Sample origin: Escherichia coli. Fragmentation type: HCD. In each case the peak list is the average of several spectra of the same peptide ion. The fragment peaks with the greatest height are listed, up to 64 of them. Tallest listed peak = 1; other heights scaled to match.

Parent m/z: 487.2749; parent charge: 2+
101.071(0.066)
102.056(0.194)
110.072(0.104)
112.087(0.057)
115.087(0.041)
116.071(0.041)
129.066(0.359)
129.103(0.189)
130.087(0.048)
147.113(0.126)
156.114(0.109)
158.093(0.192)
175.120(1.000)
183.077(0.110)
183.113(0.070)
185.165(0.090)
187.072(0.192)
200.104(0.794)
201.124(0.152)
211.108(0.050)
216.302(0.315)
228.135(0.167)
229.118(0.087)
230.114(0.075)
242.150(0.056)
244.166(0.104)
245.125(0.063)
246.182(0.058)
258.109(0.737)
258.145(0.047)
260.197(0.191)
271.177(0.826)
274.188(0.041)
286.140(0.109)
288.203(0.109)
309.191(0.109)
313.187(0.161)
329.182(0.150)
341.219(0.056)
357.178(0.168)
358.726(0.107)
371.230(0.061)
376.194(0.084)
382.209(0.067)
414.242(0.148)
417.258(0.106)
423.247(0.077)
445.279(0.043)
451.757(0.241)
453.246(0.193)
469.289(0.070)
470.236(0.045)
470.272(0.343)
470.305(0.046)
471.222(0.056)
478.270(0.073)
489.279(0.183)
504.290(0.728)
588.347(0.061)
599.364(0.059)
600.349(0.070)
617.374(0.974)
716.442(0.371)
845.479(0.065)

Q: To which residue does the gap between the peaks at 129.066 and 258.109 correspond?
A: The match is glutamate (E): gap 129.043, residue mass 129.043.

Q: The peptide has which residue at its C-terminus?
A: K (lysine).

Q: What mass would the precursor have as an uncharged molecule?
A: Applying (m/z − 1.00728) × 2 yields 972.535 Da.

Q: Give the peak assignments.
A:
  101.071 a2+
  102.056 immonium E
  112.087 immonium R-NH3
  129.066 b2+
  129.103 y1-H2O+
  130.087 y1-NH3+
  147.113 y1+
  183.113 internal-LS-H2O
  187.072 internal-GE
  201.124 internal-LS
  211.108 internal-EV-H2O
  229.118 internal-EV
  230.114 a3+
  258.109 b3+
  286.140 internal-GEV
  309.191 y5++
  329.182 a4+
  357.178 b4+
  358.726 y6++
  414.242 y7-H2O++
  417.258 y3+
  423.247 y7++
  451.757 y8++
  478.270 precursor-H2O++
  504.290 y4+
  599.364 y5-H2O+
  600.349 y5-NH3+
  617.374 y5+
  716.442 y6+
  845.479 y7+

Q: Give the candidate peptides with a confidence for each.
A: AGEVLSNRK (confident, 99%)

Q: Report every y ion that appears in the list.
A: y1, y3, y4, y5, y6, y7 and y8.

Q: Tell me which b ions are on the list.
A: b2, b3 and b4.